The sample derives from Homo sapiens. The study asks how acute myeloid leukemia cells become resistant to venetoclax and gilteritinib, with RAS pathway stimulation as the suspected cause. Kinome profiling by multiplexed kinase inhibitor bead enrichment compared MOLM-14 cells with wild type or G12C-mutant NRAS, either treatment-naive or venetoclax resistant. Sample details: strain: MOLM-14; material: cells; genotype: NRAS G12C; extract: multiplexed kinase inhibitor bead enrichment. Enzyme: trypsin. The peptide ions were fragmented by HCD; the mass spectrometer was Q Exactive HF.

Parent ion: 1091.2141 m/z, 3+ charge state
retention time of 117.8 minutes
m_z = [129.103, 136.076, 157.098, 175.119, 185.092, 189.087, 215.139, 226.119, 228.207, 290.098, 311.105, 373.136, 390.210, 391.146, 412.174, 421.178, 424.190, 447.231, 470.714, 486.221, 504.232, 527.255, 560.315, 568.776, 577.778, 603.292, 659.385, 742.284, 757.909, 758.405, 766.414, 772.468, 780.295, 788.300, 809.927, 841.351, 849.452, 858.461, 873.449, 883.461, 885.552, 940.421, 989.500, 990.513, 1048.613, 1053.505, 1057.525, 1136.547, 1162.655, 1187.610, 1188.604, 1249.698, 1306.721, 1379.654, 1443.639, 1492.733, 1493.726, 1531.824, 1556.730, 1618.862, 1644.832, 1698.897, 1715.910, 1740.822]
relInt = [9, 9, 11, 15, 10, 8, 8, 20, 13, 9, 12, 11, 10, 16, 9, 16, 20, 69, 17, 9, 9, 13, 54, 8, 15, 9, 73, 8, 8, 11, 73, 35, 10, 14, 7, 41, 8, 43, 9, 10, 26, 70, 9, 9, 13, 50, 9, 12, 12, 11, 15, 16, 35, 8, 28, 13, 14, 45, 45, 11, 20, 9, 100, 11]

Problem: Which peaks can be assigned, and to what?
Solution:
* 1715.910 = y16
* 766.414 = y14++
* 659.385 = y6
* 940.421 = b9
* 447.231 = y4
* 560.315 = y5
* 1053.505 = b10
* 1531.824 = y14
* 1556.730 = b15
* 858.461 = y16++
* 841.351 = b8
* 772.468 = y7
* 1306.721 = y12
* 1443.639 = b14
* 885.552 = y8
* 226.119 = int. PQ
* 470.714 = b9++
* 1249.698 = y11
* 391.146 = int. TSSD
* 421.178 = b8++
* 175.119 = y1
* 577.778 = b11++
* 1493.726 = b15-CH4SO isotope
* 527.255 = b10++
* 1492.733 = b15-CH4SO
* 1048.613 = y9
* 1136.547 = b11-H2O
* 1162.655 = y10
* 1740.822 = b17
* 1618.862 = y15
* 157.098 = int. PS-CO
* 758.405 = y14-NH3++ isotope
* 390.210 = y3
* 185.092 = int. PS
* 412.174 = b8-H2O++
* 136.076 = imm Y
* 989.500 = b10-CH4SO
* 290.098 = int. SSD
* 215.139 = int. IT
* 568.776 = b11-H2O++
* 189.087 = int. TS
* 757.909 = y14-NH3++
* 849.452 = y16-H2O++
* 742.284 = b7
* 809.927 = y15++

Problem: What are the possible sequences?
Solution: HSM(ox)GPDTVVITSSDLPSPQGSNYLIVLGSQR
Certainty: confident, 98%

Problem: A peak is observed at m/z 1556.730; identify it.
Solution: The peak at m/z 1556.730 is b15: the first 15 residues (HSMGPDTVVITSSDL), charge 1+.